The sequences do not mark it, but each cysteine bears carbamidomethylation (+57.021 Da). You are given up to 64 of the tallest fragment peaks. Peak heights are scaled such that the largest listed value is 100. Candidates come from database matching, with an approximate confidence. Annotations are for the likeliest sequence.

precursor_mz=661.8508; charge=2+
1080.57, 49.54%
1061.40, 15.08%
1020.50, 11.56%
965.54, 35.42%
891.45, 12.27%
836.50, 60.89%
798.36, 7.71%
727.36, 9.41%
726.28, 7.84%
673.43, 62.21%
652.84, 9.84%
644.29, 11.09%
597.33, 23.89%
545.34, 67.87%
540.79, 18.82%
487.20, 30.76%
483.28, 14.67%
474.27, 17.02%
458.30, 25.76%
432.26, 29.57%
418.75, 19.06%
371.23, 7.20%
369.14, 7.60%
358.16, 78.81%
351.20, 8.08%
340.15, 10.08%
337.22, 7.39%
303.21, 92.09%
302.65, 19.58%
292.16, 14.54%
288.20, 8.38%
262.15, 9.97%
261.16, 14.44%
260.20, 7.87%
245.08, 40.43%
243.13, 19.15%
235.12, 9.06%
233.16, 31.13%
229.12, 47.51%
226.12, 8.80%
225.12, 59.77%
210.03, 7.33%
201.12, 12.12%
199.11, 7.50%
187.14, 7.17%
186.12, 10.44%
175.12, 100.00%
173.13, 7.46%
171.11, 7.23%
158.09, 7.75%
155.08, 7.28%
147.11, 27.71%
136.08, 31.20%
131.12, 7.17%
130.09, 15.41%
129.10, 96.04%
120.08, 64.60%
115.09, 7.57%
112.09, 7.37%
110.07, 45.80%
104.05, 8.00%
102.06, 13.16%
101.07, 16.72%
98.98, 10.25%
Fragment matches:
* 175.12 = y1
* 303.21 = y2
* 432.26 = y3
* 545.34 = y4
* 673.43 = y5
* 337.22 = y5++
* 836.50 = y6
* 418.75 = y6++
* 965.54 = y7
* 483.28 = y7++
* 1080.57 = y8
* 540.79 = y8++
* 597.33 = y9++
* 243.13 = b2
* 358.16 = b3
* 487.20 = b4
* 891.45 = b7
* 158.09 = y1-NH3
* 474.27 = y7-H2O++
* 225.12 = b2-H2O
* 340.15 = b3-H2O
* 102.06 = a1
* 201.12 = int(LD-CO)
* 229.12 = int(LD)
* 245.08 = int(DE)
* 292.16 = int(YK)
* 371.23 = int(KLE)
* 112.09 = immonium R-NH3
* 136.08 = immonium Y
Peptide matches:
* [Acetyl]-SLDEYKLEKR 99%
Mods: acetylation on the N-terminus; Theoretical neutral mass: 1321.6878 Da; Error: -0.6 ppm; Intensity explained: 63%; Organism: Echinococcus multilocularis; Observed mass: 1321.687 Da; Order not shown by the fragments: none

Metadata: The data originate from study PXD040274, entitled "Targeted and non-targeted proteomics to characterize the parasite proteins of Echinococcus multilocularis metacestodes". The sample material stems from Echinococcus multilocularis. Sample details: material: metacestode vesicle tissue; method: nanoLC C18, Q Exactive, data-dependent label-free. enzyme=trypsin. Fragmentation by HCD.